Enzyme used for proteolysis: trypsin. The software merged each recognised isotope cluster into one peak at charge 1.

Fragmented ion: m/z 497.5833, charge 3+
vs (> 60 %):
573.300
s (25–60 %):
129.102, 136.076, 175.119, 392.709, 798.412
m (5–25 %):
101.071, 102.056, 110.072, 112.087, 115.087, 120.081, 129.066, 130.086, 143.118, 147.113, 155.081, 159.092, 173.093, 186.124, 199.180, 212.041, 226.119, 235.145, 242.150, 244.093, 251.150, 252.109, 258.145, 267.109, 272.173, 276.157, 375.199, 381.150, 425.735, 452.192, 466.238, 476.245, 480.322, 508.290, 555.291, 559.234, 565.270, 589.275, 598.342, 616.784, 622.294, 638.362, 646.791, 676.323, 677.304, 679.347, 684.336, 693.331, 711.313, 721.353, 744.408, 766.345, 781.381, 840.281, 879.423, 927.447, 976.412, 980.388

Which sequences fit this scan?
AGLANHEPQPTAER - 99%

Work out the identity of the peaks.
{"y5": 573.300, "y7": 798.412, "y1": 175.119, "Imm-H": 110.072, "y7-NH3": 781.381, "y4": 476.245, "b3": 242.150, "b7": 693.331, "int ANHE": 452.192, "Imm-E": 102.056, "a2": 101.071, "y5-H2O": 555.291, "y6-NH3": 684.336, "y8": 927.447, "b2": 129.066, "int NHE": 381.150, "y11-NH3^2": 616.784, "y3": 375.199, "Imm-R-NH3": 112.087}

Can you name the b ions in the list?
b2, b3 and b7.